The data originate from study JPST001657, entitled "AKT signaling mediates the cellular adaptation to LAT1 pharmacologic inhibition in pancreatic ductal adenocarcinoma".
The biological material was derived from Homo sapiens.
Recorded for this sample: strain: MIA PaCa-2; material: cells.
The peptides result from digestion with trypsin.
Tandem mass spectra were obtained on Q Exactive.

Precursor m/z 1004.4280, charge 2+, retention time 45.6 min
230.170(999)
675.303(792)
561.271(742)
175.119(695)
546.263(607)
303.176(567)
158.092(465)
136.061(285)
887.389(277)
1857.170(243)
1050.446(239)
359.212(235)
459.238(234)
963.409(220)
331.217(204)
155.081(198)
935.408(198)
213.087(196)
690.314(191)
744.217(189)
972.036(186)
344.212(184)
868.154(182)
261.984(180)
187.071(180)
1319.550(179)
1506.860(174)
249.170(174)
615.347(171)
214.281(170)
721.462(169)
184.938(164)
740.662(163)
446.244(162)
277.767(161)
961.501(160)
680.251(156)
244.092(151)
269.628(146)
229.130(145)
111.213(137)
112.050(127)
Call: (+229.16)-ESDESGESAPDEGGEGAR, 0.99
PTMs: a TMT 6/10/11-plex tag on the N-terminus
Formula: C75[13C]4H123N22[15N]O38
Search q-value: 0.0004
Precursor neutral mass: 2006.841 Da
Ion assignments:
158.092 y1-NH3
175.119 y1
187.071 int GE
213.087 int PD
229.130 y2-NH3
230.170 cleaved tag
244.092 int EGG
303.176 y3
331.217 a1
359.212 b1
446.244 b2
546.263 y6
561.271 b3
675.303 y7
690.314 b4
887.389 y9
935.408 a7
963.409 b7
1050.446 b8